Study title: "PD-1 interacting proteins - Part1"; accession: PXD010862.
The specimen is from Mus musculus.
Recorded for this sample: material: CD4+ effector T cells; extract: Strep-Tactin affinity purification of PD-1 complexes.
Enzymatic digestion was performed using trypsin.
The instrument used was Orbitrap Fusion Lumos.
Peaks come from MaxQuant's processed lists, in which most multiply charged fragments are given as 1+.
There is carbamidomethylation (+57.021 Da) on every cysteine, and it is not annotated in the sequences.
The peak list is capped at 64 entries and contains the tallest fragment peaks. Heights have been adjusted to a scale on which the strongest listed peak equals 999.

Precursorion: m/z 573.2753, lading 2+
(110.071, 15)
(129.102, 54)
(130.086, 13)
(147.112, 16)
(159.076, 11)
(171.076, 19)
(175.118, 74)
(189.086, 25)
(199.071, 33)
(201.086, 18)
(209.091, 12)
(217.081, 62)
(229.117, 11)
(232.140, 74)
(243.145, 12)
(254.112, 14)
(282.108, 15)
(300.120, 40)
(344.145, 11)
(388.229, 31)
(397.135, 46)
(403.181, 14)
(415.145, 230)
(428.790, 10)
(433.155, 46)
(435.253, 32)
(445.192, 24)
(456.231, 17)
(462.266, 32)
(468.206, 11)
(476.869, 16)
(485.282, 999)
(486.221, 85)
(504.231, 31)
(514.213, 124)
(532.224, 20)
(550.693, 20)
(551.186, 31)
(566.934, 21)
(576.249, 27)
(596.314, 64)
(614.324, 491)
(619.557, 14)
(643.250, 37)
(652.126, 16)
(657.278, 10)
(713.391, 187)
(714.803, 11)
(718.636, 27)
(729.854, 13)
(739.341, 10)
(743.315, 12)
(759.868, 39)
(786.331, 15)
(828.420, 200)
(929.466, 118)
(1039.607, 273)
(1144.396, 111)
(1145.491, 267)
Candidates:
- ESTDVEPGVGR [99%]
Molecular formula: C46H76N14O20
Calculated mass: 1144.5360 Da
Cleavages seen: 8 of 10
Observed mass: 1144.536 Da
Residues whose order the peaks leave open: E1-S2, G8-V9
Annotation:
(110.071, 15) <?>
(129.102, 54) <?>
(130.086, 13) <?>
(147.112, 16) <?>
(159.076, 11) <?>
(171.076, 19) <?>
(175.118, 74) <y1+>
(189.086, 25) <a2+>
(199.071, 33) <b2-H2O+>
(201.086, 18) <?>
(209.091, 12) <?>
(217.081, 62) <b2+>
(229.117, 11) <VE internal>
(232.140, 74) <y2+>
(243.145, 12) <y5++>
(254.112, 14) <?>
(282.108, 15) <?>
(300.120, 40) <b3-H2O+>
(344.145, 11) <DVE internal>
(388.229, 31) <y4+>
(397.135, 46) <?>
(403.181, 14) <STDV internal>
(415.145, 230) <b4-H2O+>
(428.790, 10) <?>
(433.155, 46) <b4+>
(435.253, 32) <?>
(445.192, 24) <TDVE internal>
(456.231, 17) <y9-H2O++>
(462.266, 32) <?>
(468.206, 11) <?>
(476.869, 16) <?>
(485.282, 999) <y5+>
(486.221, 85) <?>
(504.231, 31) <a5+>
(514.213, 124) <b5-H2O+>
(532.224, 20) <b5+>
(550.693, 20) <?>
(551.186, 31) <?>
(566.934, 21) <?>
(576.249, 27) <?>
(596.314, 64) <y6-H2O+>
(614.324, 491) <y6+>
(619.557, 14) <?>
(643.250, 37) <b6-H2O+>
(652.126, 16) <?>
(657.278, 10) <?>
(713.391, 187) <y7+>
(714.803, 11) <?>
(718.636, 27) <?>
(729.854, 13) <?>
(739.341, 10) <?>
(743.315, 12) <?>
(759.868, 39) <?>
(786.331, 15) <?>
(828.420, 200) <y8+>
(929.466, 118) <y9+>
(1039.607, 273) <?>
(1144.396, 111) <?>
(1145.491, 267) <?>